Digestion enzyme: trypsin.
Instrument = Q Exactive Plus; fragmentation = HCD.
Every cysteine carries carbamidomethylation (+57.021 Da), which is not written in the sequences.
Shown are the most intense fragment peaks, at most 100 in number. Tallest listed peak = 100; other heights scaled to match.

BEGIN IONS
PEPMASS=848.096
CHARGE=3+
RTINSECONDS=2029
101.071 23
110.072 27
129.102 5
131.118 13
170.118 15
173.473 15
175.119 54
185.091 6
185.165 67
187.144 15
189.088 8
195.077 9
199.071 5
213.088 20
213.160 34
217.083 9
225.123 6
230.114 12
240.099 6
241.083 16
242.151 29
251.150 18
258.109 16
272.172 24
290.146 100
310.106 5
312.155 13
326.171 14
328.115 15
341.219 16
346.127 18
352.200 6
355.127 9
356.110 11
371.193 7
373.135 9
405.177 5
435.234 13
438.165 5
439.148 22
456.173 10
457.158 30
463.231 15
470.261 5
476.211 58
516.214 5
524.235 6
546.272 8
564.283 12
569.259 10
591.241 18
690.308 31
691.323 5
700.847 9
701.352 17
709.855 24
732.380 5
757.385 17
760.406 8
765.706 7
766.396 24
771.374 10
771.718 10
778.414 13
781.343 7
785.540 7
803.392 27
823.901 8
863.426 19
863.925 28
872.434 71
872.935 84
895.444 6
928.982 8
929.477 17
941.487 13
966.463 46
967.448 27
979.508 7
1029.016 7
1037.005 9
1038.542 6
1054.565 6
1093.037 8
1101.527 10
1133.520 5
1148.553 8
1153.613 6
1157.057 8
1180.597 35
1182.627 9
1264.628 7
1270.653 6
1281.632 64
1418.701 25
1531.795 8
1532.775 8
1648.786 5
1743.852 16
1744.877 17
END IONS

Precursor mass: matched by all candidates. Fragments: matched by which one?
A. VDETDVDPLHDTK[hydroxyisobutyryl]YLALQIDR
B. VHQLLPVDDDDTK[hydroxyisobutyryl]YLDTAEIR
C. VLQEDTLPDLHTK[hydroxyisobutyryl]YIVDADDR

C
b and y ions matched to peaks: 2 for A, 2 for B and 24 for C.

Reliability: 0.90
Fragment ions: 290.146 y2; 872.935 y14(2+)+i; 872.434 y14(2+); 185.165 a2; 1281.632 y10; 476.211 y4; 175.119 y1; 966.463 y8; 1180.597 y9; 213.160 b2; 690.308 y6; 242.151 internal-LQ; 863.925 y14-17(2+); 110.072 H immonium; 803.392 y7; 1418.701 y11; 709.855 y11(2+); 766.396 y12(2+); 101.071 Q immonium; 213.088 internal-PD; 863.426 y14-18(2+); 251.150 internal-LH; 591.241 y5; 346.127 internal-EDT; 757.385 y12-18(2+); 929.477 y15(2+)+i; 341.219 b3; 1743.852 y14; 258.109 internal-QE; 463.231 internal-PDLH; 328.115 internal-EDT-18; 326.171 internal-LPD; 778.414 internal-PDLHTK[hydroxyisobutyryl]; 230.114 internal-QE-28; 564.283 internal-PDLHT; 1101.527 y18(2+); 217.083 internal-DT; 355.127 internal-QED-18; 373.135 internal-QED; 700.847 y11-18(2+); 1037.005 y17(2+); 1531.795 y12; 1157.057 y19-17(2+); 1093.037 y18-17(2+); 823.901 y13(2+); 928.982 y15(2+); 189.088 internal-DT-28; 979.508 y16(2+); 371.193 internal-LQE; 1264.628 y10-17; 185.091 internal-PD-28; 352.200 internal-LHT; 240.099 internal-QE-18; 405.177 y3; 470.261 b4; 199.071 internal-DT-18